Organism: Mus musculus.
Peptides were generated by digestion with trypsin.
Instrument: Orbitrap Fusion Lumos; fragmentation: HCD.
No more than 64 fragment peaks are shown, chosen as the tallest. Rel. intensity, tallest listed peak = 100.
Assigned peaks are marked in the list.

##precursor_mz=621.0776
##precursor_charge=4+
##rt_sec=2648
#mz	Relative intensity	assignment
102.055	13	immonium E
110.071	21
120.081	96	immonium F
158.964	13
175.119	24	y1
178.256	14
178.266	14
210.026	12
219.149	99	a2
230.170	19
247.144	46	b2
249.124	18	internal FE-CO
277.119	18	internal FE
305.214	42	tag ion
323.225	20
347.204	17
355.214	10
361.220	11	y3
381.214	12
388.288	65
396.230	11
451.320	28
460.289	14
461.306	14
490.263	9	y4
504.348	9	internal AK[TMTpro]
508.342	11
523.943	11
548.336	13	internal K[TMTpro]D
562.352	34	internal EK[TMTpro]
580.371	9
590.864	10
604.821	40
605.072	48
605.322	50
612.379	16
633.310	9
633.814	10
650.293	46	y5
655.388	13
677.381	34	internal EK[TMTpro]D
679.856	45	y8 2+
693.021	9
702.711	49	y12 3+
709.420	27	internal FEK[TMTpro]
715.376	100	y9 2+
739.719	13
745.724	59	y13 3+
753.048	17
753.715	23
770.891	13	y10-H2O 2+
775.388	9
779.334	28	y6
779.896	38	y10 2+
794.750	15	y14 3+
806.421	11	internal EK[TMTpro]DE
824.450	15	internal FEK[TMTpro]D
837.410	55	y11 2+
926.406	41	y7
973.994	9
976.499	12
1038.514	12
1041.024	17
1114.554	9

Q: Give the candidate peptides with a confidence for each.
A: VFEK[TMTpro]DEAK[TMTpro]FEC[Carbamidomethyl]EVSR
Estimated confidence: firm, 99%

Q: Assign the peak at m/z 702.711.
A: The ion at m/z 702.711 is y12 3+, corresponding to the last 12 residues (KDEAKFECEVSR), charge 3+.

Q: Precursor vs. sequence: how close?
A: Theoretical m/z = 621.0789, thus error = -2.2 ppm.

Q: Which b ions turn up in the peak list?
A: b2.

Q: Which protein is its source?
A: Titin (Ttn, A2ASS6), residues 13640 to 13654.